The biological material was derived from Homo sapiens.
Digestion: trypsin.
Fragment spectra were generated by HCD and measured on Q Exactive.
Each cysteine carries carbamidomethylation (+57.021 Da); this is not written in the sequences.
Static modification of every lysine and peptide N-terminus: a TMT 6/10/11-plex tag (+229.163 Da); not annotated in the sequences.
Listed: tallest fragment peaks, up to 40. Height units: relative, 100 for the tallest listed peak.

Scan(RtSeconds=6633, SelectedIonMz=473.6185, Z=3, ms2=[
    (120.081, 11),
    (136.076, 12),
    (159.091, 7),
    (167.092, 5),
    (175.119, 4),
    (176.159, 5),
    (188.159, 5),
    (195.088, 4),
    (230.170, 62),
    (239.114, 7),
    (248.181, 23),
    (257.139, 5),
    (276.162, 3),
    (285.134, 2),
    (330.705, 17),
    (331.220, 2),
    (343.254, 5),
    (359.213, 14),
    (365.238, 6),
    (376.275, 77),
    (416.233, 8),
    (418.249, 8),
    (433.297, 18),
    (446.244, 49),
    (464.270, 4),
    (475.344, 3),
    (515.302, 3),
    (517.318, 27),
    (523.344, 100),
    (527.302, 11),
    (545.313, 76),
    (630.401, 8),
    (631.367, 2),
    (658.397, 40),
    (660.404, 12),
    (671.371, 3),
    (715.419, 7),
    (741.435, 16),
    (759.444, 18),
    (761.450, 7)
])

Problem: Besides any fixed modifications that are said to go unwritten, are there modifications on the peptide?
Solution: Modifications to report: none.

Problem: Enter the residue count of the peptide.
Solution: Its length is 8 residues.

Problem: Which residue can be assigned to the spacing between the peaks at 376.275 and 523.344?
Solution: That is a gap of 147.069, so it matches phenylalanine (F) (residue mass 147.068).

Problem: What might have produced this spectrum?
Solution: ESVITHFK
Certainty: high

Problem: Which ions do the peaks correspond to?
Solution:
ion	m/z
imm(F)	120.08
whole tag	230.17
int(TH)	239.11
int(HF-CO)	257.14
int(HF)	285.13
y3(2+)	330.71
a1	331.22
b1	359.21
y1	376.28
a2	418.25
b2	446.24
a3	517.32
y2	523.34
b3-H2O	527.30
b3	545.31
a4	630.40
b4	658.40
y3	660.40
b5-H2O	741.44
b5	759.44
y4	761.45

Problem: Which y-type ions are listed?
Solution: y1, y2, y3 and y4.

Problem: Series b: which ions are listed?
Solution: b1, b2, b3, b4 and b5.

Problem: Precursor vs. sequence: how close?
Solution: Calculated m/z: 473.6184; error: +0.1 ppm.